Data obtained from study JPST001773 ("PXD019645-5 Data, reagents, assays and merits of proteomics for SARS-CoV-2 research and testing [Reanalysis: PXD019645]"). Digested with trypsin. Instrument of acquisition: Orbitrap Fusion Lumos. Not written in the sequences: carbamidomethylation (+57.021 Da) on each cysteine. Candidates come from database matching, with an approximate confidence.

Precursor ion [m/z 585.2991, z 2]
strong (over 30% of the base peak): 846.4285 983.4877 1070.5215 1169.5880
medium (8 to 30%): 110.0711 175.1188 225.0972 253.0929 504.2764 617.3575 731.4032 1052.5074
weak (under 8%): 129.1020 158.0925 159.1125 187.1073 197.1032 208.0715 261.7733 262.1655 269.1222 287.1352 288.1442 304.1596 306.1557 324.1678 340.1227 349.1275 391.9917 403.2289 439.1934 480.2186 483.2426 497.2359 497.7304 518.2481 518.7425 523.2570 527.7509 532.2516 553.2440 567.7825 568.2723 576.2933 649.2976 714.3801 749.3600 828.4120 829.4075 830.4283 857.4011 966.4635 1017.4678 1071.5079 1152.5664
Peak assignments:
y(1) +R: 175.1188
y(2) +E: 304.1596
y(3) +V: 403.2289
y(4) +T: 504.2764
y(5) +L: 617.3575
y(6) +N: 731.4032
y(7) +D: 846.4285
y(8) +H: 983.4877
y(9) +S: 1070.5215
b(2) +VS: 187.1073
b(3) +H: 324.1678
b(4) +D: 439.1934
y(1)-NH3: 158.0925
y(2)-NH3: 287.1352
y(6)-NH3: 714.3801
y(7)-H2O: 828.4120
y(7)-NH3: 829.4075
y(8)-NH3: 966.4635
y(8)-H2O++: 483.2426
y(9)-H2O: 1052.5074
b(3)-H2O: 306.1557
b(6)-NH3: 649.2976
b(7)-H2O: 749.3600
a(2): 159.1125
precursor-H2O++: 576.2933
precursor: 1169.5880
int SH-CO: 197.1032
int SH: 225.0972
int HD: 253.0929
int SHD: 340.1227
int HDNL: 480.2186
imm. H: 110.0711
What it could be:
- VSHDNLTVER (high, 99%)
Chemical formula: C48H80N16O18; Precursor mass error: -0.0 ppm; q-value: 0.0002; Measured neutral mass: 1168.584 Da; Order taken from the database: none